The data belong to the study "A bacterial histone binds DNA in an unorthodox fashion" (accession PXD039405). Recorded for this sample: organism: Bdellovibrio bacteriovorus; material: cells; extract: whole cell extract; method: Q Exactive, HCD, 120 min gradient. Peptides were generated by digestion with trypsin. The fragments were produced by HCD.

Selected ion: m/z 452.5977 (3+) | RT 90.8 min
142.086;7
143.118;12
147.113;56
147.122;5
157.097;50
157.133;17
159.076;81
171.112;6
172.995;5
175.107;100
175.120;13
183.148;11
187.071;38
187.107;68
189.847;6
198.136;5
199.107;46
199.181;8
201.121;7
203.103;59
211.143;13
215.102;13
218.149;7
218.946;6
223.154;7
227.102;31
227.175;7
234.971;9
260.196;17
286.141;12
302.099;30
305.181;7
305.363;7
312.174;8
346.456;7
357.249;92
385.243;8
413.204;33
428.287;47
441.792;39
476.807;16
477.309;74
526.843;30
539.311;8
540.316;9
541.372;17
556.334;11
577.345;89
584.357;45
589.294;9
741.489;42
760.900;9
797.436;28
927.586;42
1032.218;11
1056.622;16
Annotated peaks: {"y1 +K": 147.113, "y2 +L": 260.196, "y3 +P": 357.249, "y4 +A": 428.287, "y5 +L": 541.372, "y7 +SL": 741.489, "y8 +K(+58.01)": 927.586, "y9 +E": 1056.622, "y10++ +P": 577.345, "b2 +TT": 203.103, "a2": 175.107, "internal SLLA": 385.243, "internal PEK(+58.01)": 413.204}
Peptide: TTPEK(+58.01)SLLAPLK
Posterior probability: 0.75
Runners-up: another sequence or form (confidence 0.25)